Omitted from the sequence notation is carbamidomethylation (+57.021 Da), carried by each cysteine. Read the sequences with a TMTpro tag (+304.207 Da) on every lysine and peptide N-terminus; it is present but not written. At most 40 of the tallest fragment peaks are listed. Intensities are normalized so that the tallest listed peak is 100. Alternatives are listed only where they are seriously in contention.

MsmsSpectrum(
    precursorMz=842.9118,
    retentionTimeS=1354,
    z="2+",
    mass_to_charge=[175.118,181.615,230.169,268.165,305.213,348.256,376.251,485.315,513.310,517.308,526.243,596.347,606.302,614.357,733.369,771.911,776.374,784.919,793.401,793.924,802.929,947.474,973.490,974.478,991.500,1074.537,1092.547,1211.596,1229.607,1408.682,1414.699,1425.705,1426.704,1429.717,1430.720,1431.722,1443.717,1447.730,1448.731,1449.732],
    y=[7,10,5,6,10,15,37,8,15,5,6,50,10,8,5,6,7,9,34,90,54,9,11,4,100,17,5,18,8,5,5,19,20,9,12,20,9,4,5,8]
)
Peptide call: AHT(+79.97)PTPGIYMGR
Conf.: strong
Chemical formula: C65[13C]7H115N18[15N]2O22PS | Calculated monoisotopic mass: 1683.8129 Da | Precursor error: -2.3 ppm | Share of listed intensity explained: 65% | Backbone bonds with an ion: 6 of 11 | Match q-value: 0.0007 | From protein: Transformer-2 protein homolog alpha (TRA2A, Q13595)
Matched peaks: y1 at 175.118, internal PGI at 268.165, tag ion at 305.213, a1 at 348.256, b1 at 376.251, a2 at 485.315, b2 at 513.310, y4 at 526.243, b3-98 at 596.347, y11-98^2 at 606.302, y7-17 at 776.374, y7 at 793.401, precursor-98^2 at 793.924, y9-18 at 973.490, y9-17 at 974.478, y9 at 991.500, y10-98 at 1074.537, y11-98 at 1211.596

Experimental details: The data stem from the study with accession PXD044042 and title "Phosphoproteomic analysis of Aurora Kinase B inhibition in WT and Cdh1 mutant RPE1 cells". Biological source: Homo sapiens. The enzyme used for digestion was trypsin. The peptide ions were fragmented by HCD; the mass spectrometer was Orbitrap Eclipse.